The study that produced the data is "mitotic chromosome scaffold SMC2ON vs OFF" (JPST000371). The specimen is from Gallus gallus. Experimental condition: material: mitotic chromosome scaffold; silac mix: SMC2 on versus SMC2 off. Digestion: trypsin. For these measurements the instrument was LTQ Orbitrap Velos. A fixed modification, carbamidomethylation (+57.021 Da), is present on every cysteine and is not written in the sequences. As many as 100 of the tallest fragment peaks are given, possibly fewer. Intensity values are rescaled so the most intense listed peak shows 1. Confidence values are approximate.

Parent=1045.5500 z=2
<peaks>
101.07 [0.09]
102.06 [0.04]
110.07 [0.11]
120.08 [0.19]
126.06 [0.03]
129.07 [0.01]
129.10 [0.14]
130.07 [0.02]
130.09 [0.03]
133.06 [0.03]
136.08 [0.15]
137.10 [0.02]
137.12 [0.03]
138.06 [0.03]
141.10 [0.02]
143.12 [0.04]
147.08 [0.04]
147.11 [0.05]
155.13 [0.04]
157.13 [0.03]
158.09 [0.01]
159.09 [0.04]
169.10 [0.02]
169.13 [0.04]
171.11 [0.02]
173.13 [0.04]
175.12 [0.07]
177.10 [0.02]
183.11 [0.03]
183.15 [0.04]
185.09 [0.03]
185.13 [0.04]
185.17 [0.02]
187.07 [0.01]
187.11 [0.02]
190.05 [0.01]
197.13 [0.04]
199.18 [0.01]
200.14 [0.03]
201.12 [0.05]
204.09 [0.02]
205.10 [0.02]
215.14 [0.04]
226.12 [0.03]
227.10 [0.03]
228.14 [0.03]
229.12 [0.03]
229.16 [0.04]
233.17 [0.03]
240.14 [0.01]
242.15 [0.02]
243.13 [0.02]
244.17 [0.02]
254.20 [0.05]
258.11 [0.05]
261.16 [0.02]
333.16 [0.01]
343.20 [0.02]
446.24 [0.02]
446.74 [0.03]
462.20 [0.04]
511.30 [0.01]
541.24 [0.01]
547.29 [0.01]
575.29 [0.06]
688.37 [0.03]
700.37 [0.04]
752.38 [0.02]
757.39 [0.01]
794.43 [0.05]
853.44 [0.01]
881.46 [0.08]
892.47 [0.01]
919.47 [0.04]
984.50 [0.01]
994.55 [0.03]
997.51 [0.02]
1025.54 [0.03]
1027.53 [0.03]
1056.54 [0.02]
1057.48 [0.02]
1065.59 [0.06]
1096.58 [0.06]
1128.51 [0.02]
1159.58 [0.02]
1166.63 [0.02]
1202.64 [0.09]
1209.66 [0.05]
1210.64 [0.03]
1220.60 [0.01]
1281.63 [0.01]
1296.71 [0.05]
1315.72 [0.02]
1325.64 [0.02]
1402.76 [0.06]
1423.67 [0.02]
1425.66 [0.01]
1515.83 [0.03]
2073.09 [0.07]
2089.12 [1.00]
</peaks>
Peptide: GFQELLSLHAISPWGAEVK(+8)
Estimated confidence: 0.90
Mods: a heavy SILAC label on K19
Calculated monoisotopic mass: 2089.1088 Da
Precursor mass error: -11.2 ppm
Matched intensity: 33%
Bonds covered: 14 of 18
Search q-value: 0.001
From protein: Poly [ADP-ribose] polymerase 1 (PARP1, P26446)
Neutral mass: 2089.085 Da
Residues the ladder does not order: G1-F2, P13-W14, G15-E17
Fragment matches: {"101.07": "Imm-Q", "102.06": "Imm-E", "110.07": "Imm-H", "120.08": "Imm-F", "137.12": "y1-H2O", "155.13": "y1", "159.09": "Imm-W", "177.10": "a2", "205.10": "b2", "254.20": "y2", "258.11": "int(GAE)", "333.16": "b3", "462.20": "b4", "511.30": "y5", "541.24": "int(PWGAE)", "547.29": "a5", "575.29": "b5", "688.37": "b6", "757.39": "b7-H2O", "794.43": "y7", "881.46": "y8", "994.55": "y9", "1025.54": "b9", "1065.59": "y10", "1096.58": "b10", "1202.64": "y11", "1209.66": "b11", "1296.71": "b12", "1315.72": "y12", "1402.76": "y13", "1515.83": "y14"}